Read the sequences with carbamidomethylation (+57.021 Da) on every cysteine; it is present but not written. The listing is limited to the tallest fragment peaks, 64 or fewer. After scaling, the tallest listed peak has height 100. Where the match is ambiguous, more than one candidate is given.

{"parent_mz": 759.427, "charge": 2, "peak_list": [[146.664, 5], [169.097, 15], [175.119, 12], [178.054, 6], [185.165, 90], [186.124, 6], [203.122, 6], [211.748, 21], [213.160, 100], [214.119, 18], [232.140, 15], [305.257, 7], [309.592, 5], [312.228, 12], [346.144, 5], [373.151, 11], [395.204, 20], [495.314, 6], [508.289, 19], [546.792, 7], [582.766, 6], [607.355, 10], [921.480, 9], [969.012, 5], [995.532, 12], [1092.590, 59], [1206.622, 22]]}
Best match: VLVNPGW[Dioxidation]LVIYGR
Est. probability: 85%
Modified residues: dioxidation on W7 | Calculated mass: 1516.8402 Da | Intensity explained: 83% | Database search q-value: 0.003 | Organism: Cupriavidus necator | Observed mass: 1516.839 Da
Peak labels: 213.16 b2; 185.17 a2; 1092.59 y9; 1206.62 y10; 395.20 y3; 508.29 y4; 214.12 internal-VN; 232.14 y2; 175.12 y1; 312.23 b3; 995.53 y8; 373.15 internal-PGW[Dioxidation]; 607.36 y5; 921.48 y7-NH3; 546.79 y9++; 186.12 internal-VN-CO

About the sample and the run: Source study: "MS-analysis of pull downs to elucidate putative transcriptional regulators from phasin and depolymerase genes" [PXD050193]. The biological source of the sample is Cupriavidus necator H16. Sample details: strain: Re2058/pCB113 (derived from H16); material: promoter pull-down eluate from crude protein extract; medium: mineral salts medium with canola oil and urea; treatment: promoter DNA pull-down. Proteolysis was carried out with trypsin. MS instrument: Q Exactive HF. Fragment peaks have been charge-reduced to 1+ wherever their charge could be determined.